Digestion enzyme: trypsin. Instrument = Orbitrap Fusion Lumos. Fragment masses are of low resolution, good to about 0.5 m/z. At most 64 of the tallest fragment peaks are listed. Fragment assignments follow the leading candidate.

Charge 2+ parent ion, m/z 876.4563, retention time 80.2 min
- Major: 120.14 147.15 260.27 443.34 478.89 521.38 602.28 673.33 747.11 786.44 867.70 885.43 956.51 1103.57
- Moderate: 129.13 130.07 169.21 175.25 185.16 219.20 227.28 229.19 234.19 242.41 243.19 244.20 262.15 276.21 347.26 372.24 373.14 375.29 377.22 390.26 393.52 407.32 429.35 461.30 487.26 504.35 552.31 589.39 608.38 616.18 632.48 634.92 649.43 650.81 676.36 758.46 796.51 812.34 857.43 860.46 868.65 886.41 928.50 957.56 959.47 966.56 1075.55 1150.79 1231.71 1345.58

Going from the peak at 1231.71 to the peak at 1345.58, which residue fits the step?
The gap is 113.87, which matches asparagine (N), residue mass 114.04.

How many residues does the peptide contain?
It has 15 residues.

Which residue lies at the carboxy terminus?
Lysine, symbol K.

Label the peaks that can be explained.
147.15 y1 +K, 260.27 y2 +I, 407.32 y3 +F, 521.38 y4 +N, 649.43 y5 +Q, 796.51 y6 +F, 966.56 y8 +VA, 1150.79 y10 +AI, 244.20 b2 +SR, 372.24 b3 +Q, 487.26 b4 +D, 602.28 b5 +D, 673.33 b6 +A, 786.44 b7 +I, 885.43 b8 +V, 443.34 b8++, 956.51 b9 +A, 478.89 b9++, 1103.57 b10 +F, 552.31 b10++, 1231.71 b11 +Q, 1345.58 b12 +N, 747.11 b13++ +F, 129.13 y1-H2O, 243.19 y2-NH3, 504.35 y4-NH3, 227.28 b2-NH3, 758.46 a7, 928.50 a9, 1075.55 a10, 867.70 prec-H2O++, 120.14 imm F, 886.41 b8 13C, 957.56 b9 13C

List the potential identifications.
{"SRQDDAIVAFQNFIK": "very strong, 99%"}